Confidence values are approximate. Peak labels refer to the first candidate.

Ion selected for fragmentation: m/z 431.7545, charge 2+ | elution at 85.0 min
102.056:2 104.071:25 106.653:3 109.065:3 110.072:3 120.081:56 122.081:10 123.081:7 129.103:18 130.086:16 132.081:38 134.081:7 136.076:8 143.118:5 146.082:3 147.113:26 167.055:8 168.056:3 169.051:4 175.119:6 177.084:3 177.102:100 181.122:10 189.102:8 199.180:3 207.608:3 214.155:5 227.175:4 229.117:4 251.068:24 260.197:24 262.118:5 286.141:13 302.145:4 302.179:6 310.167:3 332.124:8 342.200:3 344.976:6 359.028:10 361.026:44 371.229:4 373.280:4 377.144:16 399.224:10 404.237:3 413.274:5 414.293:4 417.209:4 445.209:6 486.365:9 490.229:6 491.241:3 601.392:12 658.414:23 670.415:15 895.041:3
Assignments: y1 +K 147.11, y2 +L 260.20, y3 +I 373.28, y4 +L 486.37, y5 +D 601.39, y6 +G 658.41, b2 +[Carbamidomethyl]-FG 262.12, b3 +D 377.14, b4 +L 490.23, y1-18 129.10, y1-17 130.09, a1 177.10, internal LI-28 199.18, internal LI 227.18, internal DL 229.12, internal GDL 286.14, internal DLI 342.20, internal GDLI 399.22, Imm-F 120.08
Peptide matches: {"[Carbamidomethyl]-FGDLILK": "85%"}
Modifications: carbamidomethylation on the N-terminus | Error: -1.8 ppm | Bond coverage: 6 of 6 | Neutral mass: 861.494 Da

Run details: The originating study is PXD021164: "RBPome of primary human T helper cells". The sample derives from Homo sapiens. Recorded for this sample: material: CD4+ T helper cells (TH0 culture); treatment: UV crosslinking; extract: oligo-dT RNA interactome capture eluate, RNase treated. Proteolytic enzyme: trypsin. Measured on Q Exactive HF (HCD).